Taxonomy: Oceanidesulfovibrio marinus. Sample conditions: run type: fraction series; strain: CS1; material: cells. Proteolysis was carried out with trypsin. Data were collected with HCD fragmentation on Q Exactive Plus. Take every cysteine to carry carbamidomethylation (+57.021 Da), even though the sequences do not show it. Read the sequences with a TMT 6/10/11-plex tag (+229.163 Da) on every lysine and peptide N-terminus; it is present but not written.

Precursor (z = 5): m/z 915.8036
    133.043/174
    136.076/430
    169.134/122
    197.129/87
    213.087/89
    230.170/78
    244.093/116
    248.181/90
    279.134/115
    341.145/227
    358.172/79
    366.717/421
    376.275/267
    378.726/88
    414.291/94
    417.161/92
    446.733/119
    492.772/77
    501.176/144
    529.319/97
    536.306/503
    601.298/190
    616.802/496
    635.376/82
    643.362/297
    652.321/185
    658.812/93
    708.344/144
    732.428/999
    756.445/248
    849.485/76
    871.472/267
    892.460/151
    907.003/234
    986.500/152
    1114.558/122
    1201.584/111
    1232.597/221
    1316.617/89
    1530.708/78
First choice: ALDNLDDQSDVDYYVCSICGYTCEGEAPDQCPVCK (99%)
PTMs: only the fixed ones | Calculated mass: 4573.9734 Da | Precursor mass error: +1.8 ppm | Explained intensity: 85% | Cleavages seen: 17 of 34 | Neutral mass: 4573.982 Da | Stretches of unproven order: A1-L2, V11-D12, Y13-E26, P28-Q30
Annotated peaks:
y4	732.43
y2	536.31
y8^2	616.80
Y immonium	136.08
y4^2	366.72
b4	643.36
y1	376.28
b6	871.47
b5	756.45
internal PDQ	341.15
y8	1232.60
y9^2	652.32
C(cam) immonium	133.04
b7	986.50
y5	892.46
internal PDQC	501.18
internal PV-28	169.13
b8	1114.56
y5^2	446.73
internal DQ	244.09
b9	1201.58
b3	529.32
b2	414.29
internal SDVD	417.16
internal PD	213.09
b10	1316.62
internal PV	197.13
y3	635.38
tag ion	230.17
b12	1530.71